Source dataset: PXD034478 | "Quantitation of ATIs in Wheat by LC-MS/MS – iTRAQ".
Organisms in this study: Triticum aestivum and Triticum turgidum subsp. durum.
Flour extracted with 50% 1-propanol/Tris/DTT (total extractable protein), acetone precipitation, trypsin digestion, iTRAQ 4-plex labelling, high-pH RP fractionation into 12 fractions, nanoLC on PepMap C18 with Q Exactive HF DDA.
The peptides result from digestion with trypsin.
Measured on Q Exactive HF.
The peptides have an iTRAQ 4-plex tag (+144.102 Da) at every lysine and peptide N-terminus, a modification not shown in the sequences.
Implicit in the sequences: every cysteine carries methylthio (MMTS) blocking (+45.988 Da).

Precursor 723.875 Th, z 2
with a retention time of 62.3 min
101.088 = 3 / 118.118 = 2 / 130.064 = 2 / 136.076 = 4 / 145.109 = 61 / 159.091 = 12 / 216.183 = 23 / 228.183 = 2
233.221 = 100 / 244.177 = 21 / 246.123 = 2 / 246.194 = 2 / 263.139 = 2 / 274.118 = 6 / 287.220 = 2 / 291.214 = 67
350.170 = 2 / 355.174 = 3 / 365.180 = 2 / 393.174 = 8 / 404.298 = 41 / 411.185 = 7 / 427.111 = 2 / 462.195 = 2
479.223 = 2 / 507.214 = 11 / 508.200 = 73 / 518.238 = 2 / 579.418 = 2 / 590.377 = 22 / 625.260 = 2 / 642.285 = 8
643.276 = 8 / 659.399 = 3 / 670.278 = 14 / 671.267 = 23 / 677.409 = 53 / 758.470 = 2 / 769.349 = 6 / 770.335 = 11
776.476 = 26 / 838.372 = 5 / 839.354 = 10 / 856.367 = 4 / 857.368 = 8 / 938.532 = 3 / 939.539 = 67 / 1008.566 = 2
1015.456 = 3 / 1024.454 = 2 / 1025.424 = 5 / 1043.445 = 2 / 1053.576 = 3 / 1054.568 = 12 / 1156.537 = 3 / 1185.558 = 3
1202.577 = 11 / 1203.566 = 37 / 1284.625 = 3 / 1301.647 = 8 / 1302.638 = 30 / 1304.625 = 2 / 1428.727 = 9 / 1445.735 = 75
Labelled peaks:
y1 +K	291.21
y2 +I	404.30
y3 +W	590.38
y4 +S	677.41
y5 +V	776.48
y6 +Y	939.54
y7 +N(deam)	1054.57
y8 +C	1203.57
b1 +V	244.18
b2 +C	393.17
b3 +N(deam)	508.20
b4 +Y	671.27
b5 +V	770.34
b6 +S	857.37
b7 +W	1043.45
b8 +I	1156.54
y4-18	659.40
y5-18	758.47
y8-18	1185.56
b6-18	839.35
b7-18	1025.42
a1	216.18
a2	365.18
int. SW-28	246.12
int. YV	263.14
int. SW	274.12
int. YVS	350.17
Imm-Y	136.08
Imm-W	159.09
tag ion	145.11
Call: VCN(deam)YVSWIK, confident
Formula: C61[13C]6H103N13[15N]2O16S2 | Calculated mass: 1445.7291 Da | Share of listed intensity explained: 64% | Cleavages seen: 8 of 8 | Species: Bos taurus | Measured neutral mass: 1445.735 Da